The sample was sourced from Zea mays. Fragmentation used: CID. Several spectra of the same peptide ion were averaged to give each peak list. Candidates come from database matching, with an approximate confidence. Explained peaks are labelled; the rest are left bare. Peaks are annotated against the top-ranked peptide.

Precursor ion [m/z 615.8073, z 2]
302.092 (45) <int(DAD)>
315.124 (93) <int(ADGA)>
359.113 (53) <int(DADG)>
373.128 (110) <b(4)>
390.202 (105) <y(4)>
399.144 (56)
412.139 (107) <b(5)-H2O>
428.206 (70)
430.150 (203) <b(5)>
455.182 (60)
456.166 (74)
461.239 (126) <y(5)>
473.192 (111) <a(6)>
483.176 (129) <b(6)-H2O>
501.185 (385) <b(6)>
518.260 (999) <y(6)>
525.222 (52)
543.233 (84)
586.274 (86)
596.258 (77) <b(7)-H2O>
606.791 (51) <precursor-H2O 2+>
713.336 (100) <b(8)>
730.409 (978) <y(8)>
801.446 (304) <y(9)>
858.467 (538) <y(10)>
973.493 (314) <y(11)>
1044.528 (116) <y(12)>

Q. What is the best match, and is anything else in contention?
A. ADADGAIVGASGAR
Chance of being right: 99%
Lower-ranked matches: none close

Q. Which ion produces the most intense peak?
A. The ion y(6) accounts for m/z 518.260: the last 6 residues (GASGAR), charge 1+.

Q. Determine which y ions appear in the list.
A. y4, y5, y6, y8, y9, y10, y11 and y12.

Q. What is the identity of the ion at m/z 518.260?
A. The signal at m/z 518.260 is annotated y(6): the last 6 residues (GASGAR), charge 1+.